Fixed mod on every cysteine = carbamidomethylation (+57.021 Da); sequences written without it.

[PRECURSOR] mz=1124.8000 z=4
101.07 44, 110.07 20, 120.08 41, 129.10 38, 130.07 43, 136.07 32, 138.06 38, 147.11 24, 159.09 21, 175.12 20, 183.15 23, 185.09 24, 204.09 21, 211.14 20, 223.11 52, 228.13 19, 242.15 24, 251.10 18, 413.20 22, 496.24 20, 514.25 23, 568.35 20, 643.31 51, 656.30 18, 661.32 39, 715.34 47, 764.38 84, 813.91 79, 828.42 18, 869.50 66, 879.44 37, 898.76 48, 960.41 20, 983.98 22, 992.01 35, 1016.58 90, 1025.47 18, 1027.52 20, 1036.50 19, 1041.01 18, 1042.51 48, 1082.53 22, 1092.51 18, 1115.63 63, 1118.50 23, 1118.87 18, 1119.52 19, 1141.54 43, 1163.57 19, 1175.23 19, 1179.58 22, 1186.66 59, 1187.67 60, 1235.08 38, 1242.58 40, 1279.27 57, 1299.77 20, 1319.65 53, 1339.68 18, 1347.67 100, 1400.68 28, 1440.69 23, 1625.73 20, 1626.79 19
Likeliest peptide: SPIDTFPTDPIKESSWPQGFGQLTQLGMEQHYELGEYIR at M+1 (90%)
Mods: none; Matched intensity: 32%; Residues the ladder does not order: S1-P2, I3-D4, P7-S15, P17-Q18, G19-L23, T24-Q30, E33-I38
Marked peaks: immonium Q (101.07), immonium H (110.07), immonium F (120.08), immonium Y (136.07), immonium W (159.09), y1 (175.12), b2 (185.09), b4 (413.20), b5-H2O (496.24), b5 (514.25), b6-H2O (643.31), b6 (661.32), y7 (879.44), y23 3+ (898.76), y16 2+ (983.98), y8 (1042.51), y9 (1179.58), y21 2+ (1235.08), y23 2+ (1347.67), y24 2+ (1440.69)

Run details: Organism of origin: Homo sapiens. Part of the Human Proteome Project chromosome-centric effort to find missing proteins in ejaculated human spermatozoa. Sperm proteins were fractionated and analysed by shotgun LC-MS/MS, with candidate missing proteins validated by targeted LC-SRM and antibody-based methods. The sample: material: ejaculated spermatozoa. The digestion used trypsin. Peptides were fragmented with HCD.